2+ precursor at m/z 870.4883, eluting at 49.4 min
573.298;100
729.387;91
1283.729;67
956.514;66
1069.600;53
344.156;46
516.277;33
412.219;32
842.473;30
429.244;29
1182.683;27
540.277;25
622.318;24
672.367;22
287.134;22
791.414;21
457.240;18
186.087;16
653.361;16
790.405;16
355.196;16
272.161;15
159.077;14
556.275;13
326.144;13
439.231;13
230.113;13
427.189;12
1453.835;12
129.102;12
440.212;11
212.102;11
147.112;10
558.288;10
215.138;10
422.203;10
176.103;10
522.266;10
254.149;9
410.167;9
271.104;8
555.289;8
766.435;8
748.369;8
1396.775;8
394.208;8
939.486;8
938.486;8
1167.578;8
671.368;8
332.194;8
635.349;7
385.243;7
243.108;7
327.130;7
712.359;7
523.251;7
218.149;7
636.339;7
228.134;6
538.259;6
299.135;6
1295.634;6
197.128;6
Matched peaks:
147.112: y1 +K
218.149: y2 +A
332.194: y3 +N
516.277: y5 +PS
573.298: y6 +G
672.367: y7 +V
729.387: y8 +G
842.473: y9 +I
956.514: y10 +N
1069.600: y11 +I
1182.683: y12 +L
1283.729: y13 +T
1453.835: y15 +GI
159.077: b2 +TG
287.134: b3 +Q
344.156: b4 +G
457.240: b5 +I
558.288: b6 +T
671.368: b7 +L
129.102: y1-H2O
555.289: y6-H2O
556.275: y6-NH3
712.359: y8-NH3
939.486: y10-NH3
326.144: b4-H2O
327.130: b4-NH3
439.231: b5-H2O
440.212: b5-NH3
540.277: b6-H2O
653.361: b7-H2O
429.244: a5
186.087: internal-GQ
197.128: internal-IT-H2O
215.138: internal-IT
228.134: internal-IN
243.108: internal-GQG
254.149: internal-VGP
272.161: internal-GIT
299.135: internal-PSN
385.243: internal-GITL
Best match: TGQGITLINIGVGPSNAK
Confidence: confident
Theoretical neutral mass: 1738.9577 Da; Share of listed intensity explained: 77%; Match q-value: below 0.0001; Observed mass: 1738.962 Da

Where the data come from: The protease here was trypsin. Instrument = Q Exactive; fragmentation = HCD.